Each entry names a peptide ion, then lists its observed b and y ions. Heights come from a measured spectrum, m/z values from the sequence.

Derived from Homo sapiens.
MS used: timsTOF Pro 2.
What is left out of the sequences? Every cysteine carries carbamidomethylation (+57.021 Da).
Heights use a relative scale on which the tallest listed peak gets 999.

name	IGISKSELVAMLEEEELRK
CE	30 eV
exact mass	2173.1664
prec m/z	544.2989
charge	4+
# m/e,I,Annotation
303.214,347,y2
371.229,243,b4
416.298,839,y3
466.738,238,y7++
499.324,171,b5
545.341,404,y4
586.356,217,b6
588.800,388,y9++
674.383,373,y5
715.398,295,b7
803.426,999,y6
828.483,259,b8
932.468,388,y7
1045.552,135,y8
1176.593,150,y9
1247.630,238,y10

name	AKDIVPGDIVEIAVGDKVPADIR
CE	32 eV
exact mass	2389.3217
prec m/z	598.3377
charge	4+
# m/e,I,Annotation
288.203,576,y2
315.166,285,b3
398.714,953,b8++
403.230,230,y3
428.250,373,b4
455.256,226,b9++
474.267,276,y4
485.769,437,y9++
527.319,999,b5
535.304,437,y10++
570.822,856,y11++
571.320,893,y5
627.364,272,y12++
670.388,566,y6
681.393,203,b7
691.886,493,y13++
741.420,419,y14++
796.420,557,b8
798.483,345,y7
855.475,212,y16++
883.986,437,y17++
909.504,373,b9
910.512,327,b18++
913.510,97,y8
970.532,239,y9
1008.572,331,b10
1069.600,331,y10
1140.637,341,y11
1250.699,221,b12
1253.721,64,y12
1382.764,285,y13

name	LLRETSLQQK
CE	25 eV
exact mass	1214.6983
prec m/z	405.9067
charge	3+
# m/e,I,Annotation
275.171,687,y2
383.277,455,b3
403.230,419,y3
495.272,767,y8++
512.319,598,b4
516.314,544,y4
551.814,928,y9++
603.346,428,y5
613.367,589,b5
700.399,999,b6
704.394,794,y6
813.483,490,b7
833.436,553,y7

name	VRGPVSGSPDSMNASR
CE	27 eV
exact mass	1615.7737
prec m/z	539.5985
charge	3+
# m/e,I,Annotation
262.151,278,y2
439.195,618,y8++
447.231,170,y4
482.711,294,y9++
509.319,290,b5
578.271,294,y5
596.352,240,b6
653.373,398,b7
665.304,83,y6
740.405,999,b8
780.331,344,y7
877.383,361,y8
1039.517,236,b11

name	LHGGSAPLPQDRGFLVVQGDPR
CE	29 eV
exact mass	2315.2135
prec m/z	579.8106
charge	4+
# m/e,I,Annotation
251.150,375,b2
262.135,999,b6++
272.172,755,y2
308.172,380,b3
310.661,429,b7++
365.193,423,b4
444.220,60,y4
452.225,136,b5
523.262,548,b6
572.279,461,y5
620.315,510,b7
643.834,375,b13++
671.347,831,y6
717.368,765,b14++
733.399,434,b8
770.416,331,y7
773.910,858,b15++
792.418,771,y14++
823.444,304,b16++
872.978,652,b17++
1243.691,206,y11

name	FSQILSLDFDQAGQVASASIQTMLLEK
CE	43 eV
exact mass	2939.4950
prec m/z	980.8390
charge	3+
# m/e,I,Annotation
363.166,524,b3
476.250,441,b4
502.324,458,y4
531.797,666,y9++
589.334,999,b5
633.364,424,y5
646.350,991,y12++
676.366,699,b6
734.412,383,y6
789.451,508,b7
862.470,291,y7
945.485,949,y18++
975.554,500,y8
1019.020,649,y19++
1051.546,100,b9
1062.586,441,y9
1133.623,75,y10
1176.591,475,y22++
1220.656,166,y11
1291.693,649,y12
1365.668,258,b12
1390.761,358,y13

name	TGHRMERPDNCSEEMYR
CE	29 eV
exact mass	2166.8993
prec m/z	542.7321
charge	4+
# m/e,I,Annotation
452.236,639,b4
469.223,398,y3
540.754,341,b9++
597.775,999,b10++
598.265,196,y4
677.791,202,b11++
727.308,461,y5
814.340,316,y6

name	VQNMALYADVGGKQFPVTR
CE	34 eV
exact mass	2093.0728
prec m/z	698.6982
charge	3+
# m/e,I,Annotation
228.134,449,b2
342.177,772,b3
438.259,568,y7++
466.769,380,y8++
472.288,471,y4
495.280,465,y9++
544.255,238,b5
544.814,545,y10++
602.328,431,y11++
619.356,369,y5
637.846,465,y12++
657.339,579,b6
719.378,726,y13++
747.415,397,y6
775.920,494,y14++
811.438,999,y15++
820.402,250,b7
860.430,272,b16++
875.510,51,y7
876.959,409,y16++
932.531,62,y8
933.980,676,y17++
989.553,176,y9
998.009,233,y18++
1088.621,403,y10
1203.648,187,y11
1219.578,187,b12
1274.685,238,y12
1437.749,403,y13
1621.870,278,y15

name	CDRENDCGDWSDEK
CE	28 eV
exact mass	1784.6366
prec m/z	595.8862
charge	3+
# m/e,I,Annotation
276.155,277,y2
338.129,475,b5++
391.182,84,y3
395.643,907,b6++
475.658,436,b7++
478.214,594,y4
498.690,255,y8++
556.203,273,y9++
561.209,295,b4
561.682,348,b9++
664.294,753,y5
675.252,422,b5
698.238,361,b11++
755.752,453,b12++
779.321,242,y6
790.278,977,b6
820.273,312,b13++
836.342,999,y7
950.309,361,b7
996.373,334,y8
1007.331,260,b8
1111.400,101,y9
1122.358,224,b9

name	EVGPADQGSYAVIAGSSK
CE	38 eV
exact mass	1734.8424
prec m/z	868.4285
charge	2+
# m/e,I,Annotation
286.140,191,b3
321.177,359,y3
378.198,368,y4
449.235,999,y5
454.230,86,b5
562.320,746,y6
569.257,201,b6
661.388,225,y7
697.315,315,b7
732.425,268,y8
754.337,368,b8
895.488,335,y9
982.520,411,y10
1004.432,43,b10
1039.542,234,y11
1167.600,282,y12
1174.537,120,b12
1282.627,287,y13
1287.622,435,b13
1353.664,48,y14
1450.717,315,y15

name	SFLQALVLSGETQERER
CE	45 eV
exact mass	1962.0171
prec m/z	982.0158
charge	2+
# m/e,I,Annotation
460.263,902,y3
476.250,486,b4
660.372,430,b6
759.440,375,b7
818.411,999,y6
1091.508,624,y9

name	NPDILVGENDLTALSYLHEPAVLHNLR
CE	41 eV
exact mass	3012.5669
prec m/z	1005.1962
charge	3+
# m/e,I,Annotation
327.130,355,b3
440.214,536,b4
553.298,803,b5
652.366,275,b6
652.389,521,y5
709.388,456,b7
731.402,398,y12++
751.457,333,y6
774.918,138,y13++
838.430,304,b8
866.978,268,y15++
917.502,890,y16++
919.547,340,y8
983.499,355,b18++
1031.558,680,y18++
1048.590,72,y9
1067.500,355,b10
1088.579,492,y19++
1181.600,500,b22++
1181.611,999,y21++
1185.649,362,y10
1231.145,579,y22++
1287.687,478,y23++
1344.229,319,y24++

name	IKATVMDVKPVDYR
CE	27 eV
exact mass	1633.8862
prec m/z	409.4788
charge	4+
# m/e,I,Annotation
313.223,230,b3
325.169,245,y5++
338.182,732,y2
414.271,152,b4
453.209,280,y3
496.264,200,y8++
513.340,130,b5
552.278,172,y4
561.784,290,y9++
644.380,55,b6
649.330,999,y5
649.363,25,b12++
777.425,100,y6
876.494,137,y7
991.521,145,y8
1122.561,122,y9